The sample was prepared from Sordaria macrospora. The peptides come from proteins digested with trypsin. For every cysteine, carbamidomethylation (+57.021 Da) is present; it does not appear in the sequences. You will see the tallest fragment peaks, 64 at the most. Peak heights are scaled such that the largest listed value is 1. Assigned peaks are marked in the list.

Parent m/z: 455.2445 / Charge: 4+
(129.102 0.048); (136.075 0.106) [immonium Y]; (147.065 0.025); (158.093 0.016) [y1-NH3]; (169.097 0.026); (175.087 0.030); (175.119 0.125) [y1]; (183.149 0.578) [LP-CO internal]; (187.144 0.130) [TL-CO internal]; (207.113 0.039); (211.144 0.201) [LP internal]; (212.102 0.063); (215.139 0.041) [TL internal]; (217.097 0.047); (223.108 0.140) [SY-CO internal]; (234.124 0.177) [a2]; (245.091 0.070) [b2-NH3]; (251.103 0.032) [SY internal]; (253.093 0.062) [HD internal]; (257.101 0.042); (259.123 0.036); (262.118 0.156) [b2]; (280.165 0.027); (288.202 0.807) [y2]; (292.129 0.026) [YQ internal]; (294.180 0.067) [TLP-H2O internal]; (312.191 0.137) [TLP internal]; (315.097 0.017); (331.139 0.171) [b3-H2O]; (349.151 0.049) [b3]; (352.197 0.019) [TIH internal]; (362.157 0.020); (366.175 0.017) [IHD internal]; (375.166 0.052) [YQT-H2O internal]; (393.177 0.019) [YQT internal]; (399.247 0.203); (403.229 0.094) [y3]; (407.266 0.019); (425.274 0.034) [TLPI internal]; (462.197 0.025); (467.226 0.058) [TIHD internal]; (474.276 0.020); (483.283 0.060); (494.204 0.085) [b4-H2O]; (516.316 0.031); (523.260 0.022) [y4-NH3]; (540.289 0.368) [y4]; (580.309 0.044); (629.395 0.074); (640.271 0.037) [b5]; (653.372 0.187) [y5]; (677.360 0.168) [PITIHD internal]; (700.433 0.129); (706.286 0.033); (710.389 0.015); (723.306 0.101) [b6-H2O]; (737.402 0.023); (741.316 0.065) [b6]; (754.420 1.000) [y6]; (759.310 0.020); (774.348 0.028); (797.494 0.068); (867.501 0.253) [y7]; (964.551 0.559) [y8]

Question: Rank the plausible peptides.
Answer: NFSYQTLPITIHDIR
Estimated confidence: 0.99

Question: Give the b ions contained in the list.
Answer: b2, b3, b5 and b6.

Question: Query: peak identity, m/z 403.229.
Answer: m/z 403.229 is y3: the last 3 residues (DIR), charge 1+.

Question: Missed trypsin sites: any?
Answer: No.

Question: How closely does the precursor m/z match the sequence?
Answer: Referenced to the computed m/z of 455.2441, the error is +0.9 ppm.